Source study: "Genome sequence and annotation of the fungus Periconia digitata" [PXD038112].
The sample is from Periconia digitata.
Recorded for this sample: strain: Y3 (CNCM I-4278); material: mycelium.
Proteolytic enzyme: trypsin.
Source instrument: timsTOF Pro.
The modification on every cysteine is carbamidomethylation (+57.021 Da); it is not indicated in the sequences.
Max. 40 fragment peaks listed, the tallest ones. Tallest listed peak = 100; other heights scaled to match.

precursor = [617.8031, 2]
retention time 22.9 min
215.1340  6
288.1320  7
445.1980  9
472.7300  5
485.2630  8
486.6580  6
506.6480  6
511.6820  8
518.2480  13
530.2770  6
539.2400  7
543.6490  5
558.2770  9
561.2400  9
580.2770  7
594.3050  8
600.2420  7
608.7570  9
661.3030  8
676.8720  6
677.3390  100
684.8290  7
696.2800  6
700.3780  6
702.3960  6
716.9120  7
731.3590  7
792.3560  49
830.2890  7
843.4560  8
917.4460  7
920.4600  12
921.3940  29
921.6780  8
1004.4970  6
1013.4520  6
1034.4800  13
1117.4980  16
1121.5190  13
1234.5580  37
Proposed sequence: LSLEDPGQYGR (0.99)
Elemental formula: C53H83N15O19; Calculated monoisotopic mass: 1233.5990 Da; Error: -5.9 ppm; Explained intensity: 45%; Cleavages seen: 6 of 10; Protein's organism: Periconia digitata; Observed mass: 1233.592 Da
Fragment annotation:
215.1340  6 <?>
288.1320  7 <?>
445.1980  9 <?>
472.7300  5 <?>
485.2630  8 <?>
486.6580  6 <?>
506.6480  6 <?>
511.6820  8 <?>
518.2480  13 <?>
530.2770  6 <a5>
539.2400  7 <?>
543.6490  5 <?>
558.2770  9 <b5>
561.2400  9 <?>
580.2770  7 <y5>
594.3050  8 <?>
600.2420  7 <?>
608.7570  9 <?>
661.3030  8 <?>
676.8720  6 <?>
677.3390  100 <y6>
684.8290  7 <?>
696.2800  6 <?>
700.3780  6 <?>
702.3960  6 <?>
716.9120  7 <?>
731.3590  7 <?>
792.3560  49 <y7>
830.2890  7 <?>
843.4560  8 <?>
917.4460  7 <?>
920.4600  12 <?>
921.3940  29 <y8>
921.6780  8 <?>
1004.4970  6 <?>
1013.4520  6 <?>
1034.4800  13 <y9>
1117.4980  16 <?>
1121.5190  13 <y10>
1234.5580  37 <?>